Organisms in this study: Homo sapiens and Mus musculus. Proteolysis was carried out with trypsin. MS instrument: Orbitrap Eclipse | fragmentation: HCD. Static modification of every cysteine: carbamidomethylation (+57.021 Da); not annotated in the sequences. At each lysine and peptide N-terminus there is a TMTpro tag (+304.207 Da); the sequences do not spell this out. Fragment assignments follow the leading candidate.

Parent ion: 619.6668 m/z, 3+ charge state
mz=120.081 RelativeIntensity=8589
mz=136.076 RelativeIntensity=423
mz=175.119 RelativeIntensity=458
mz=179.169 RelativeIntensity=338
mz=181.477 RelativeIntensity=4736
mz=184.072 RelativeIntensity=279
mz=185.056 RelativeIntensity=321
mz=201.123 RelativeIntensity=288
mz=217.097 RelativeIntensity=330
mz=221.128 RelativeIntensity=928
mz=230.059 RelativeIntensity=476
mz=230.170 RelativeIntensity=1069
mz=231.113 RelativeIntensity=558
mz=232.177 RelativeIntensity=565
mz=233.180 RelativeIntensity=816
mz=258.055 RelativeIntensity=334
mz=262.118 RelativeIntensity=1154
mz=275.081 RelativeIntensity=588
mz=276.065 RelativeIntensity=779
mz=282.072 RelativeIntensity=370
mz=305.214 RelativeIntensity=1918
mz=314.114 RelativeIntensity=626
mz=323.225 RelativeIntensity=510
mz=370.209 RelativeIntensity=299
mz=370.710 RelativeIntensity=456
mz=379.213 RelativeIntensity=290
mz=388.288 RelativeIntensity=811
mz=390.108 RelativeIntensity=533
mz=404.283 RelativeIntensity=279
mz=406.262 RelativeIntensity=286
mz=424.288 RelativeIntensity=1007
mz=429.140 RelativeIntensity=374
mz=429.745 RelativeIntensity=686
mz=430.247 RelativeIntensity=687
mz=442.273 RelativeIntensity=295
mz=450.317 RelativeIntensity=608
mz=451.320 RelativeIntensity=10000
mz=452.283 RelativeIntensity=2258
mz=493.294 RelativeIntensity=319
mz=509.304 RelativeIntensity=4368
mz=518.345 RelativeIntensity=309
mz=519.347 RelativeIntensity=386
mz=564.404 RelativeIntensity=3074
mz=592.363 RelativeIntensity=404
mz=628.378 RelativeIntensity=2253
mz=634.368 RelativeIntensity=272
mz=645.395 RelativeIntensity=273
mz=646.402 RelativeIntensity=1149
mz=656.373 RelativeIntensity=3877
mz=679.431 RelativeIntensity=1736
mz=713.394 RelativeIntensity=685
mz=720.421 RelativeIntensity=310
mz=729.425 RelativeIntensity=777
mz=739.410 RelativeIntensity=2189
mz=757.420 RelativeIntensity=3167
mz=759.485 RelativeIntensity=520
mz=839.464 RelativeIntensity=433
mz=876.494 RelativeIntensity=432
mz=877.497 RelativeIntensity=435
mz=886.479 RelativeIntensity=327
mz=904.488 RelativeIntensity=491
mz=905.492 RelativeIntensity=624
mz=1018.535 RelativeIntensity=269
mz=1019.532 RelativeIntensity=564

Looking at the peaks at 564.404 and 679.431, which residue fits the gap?
Subtraction gives 115.027, which matches the residue mass of aspartate (D) (115.027).

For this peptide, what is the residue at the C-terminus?
Lysine [K].

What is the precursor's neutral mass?
It comes to 1855.979 Da, via (m/z − 1.00728) × 3.

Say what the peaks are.
451.320 (y1 +K); 564.404 (y2 +I); 679.431 (y3 +D); 839.464 (y4 +C); 452.283 (b1 +F); 509.304 (b2 +G); 656.373 (b3 +F); 757.420 (b4 +T); 904.488 (b5 +F); 1018.535 (b6 +N); 739.410 (b4-H2O); 886.479 (b5-H2O); 424.288 (a1); 628.378 (a3); 729.425 (a4); 876.494 (a5); 262.118 (FN internal); 275.081 (NC internal); 276.065 (CD internal); 390.108 (NCD internal); 120.081 (immonium F); 305.214 (intact tag); 877.497 (a5 iso1)

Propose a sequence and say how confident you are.
FGFTFNCDIK
Match confidence: confident

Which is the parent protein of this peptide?
RNA 3'-terminal phosphate cyclase (RtcA, Q9D7H3, Mus musculus), residues 147 to 156.

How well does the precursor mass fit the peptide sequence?
The mass error is -0.1 ppm, as the calculated m/z is 619.6669.

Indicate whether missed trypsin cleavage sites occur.
None.